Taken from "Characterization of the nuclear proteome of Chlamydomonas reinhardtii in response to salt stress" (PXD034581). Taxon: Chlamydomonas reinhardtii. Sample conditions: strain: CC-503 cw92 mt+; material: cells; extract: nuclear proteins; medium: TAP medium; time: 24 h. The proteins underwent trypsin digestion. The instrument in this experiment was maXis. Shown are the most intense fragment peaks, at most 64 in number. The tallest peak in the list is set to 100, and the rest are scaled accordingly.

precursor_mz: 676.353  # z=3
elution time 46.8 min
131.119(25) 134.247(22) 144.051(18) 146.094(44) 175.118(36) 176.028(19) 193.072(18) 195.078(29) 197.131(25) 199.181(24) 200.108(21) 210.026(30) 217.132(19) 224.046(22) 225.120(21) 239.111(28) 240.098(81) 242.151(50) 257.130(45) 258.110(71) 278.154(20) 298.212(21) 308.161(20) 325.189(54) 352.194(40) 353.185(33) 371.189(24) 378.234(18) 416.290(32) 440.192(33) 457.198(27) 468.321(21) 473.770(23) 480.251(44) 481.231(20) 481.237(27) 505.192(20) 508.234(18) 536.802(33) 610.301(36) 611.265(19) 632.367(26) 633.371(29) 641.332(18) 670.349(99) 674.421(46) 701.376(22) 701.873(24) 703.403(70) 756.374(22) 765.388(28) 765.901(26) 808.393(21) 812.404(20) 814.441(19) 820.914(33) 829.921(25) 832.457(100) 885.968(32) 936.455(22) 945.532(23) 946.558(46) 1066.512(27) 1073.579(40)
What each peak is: y7 = 832.46; parent-H2O^3 = 670.35; b2-NH3 = 240.10; y6 = 703.40; b4-H2O = 480.25; b3-H2O = 352.19; y9 = 1073.58; y1 = 175.12; b3-NH3 = 353.19; y14-NH3^2 = 820.91; y3 = 416.29; y15^2 = 885.97; b2-H2O = 239.11; y13^2 = 765.39; b4-NH3 = 481.24; internal QEQA = 457.20; y5 = 632.37; internal LQE = 371.19; y8 = 945.53; y13-H2O^2 = 756.37; b8-H2O = 936.46; b7-H2O = 808.39; y7-H2O = 814.44
Putative peptide: QQLQEQAQQIEASEKLR [secure, 99%]
Modified residues: none | Bond coverage: 9 of 16 | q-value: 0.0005 | Protein match: CBM20 domain-containing protein (CHLRE_09g394510v5, A0A2K3DEG4) | Observed mass: 2026.037 Da | Residues whose order the peaks leave open: L3-Q4, E5-Q8, S13-E14, K15-L16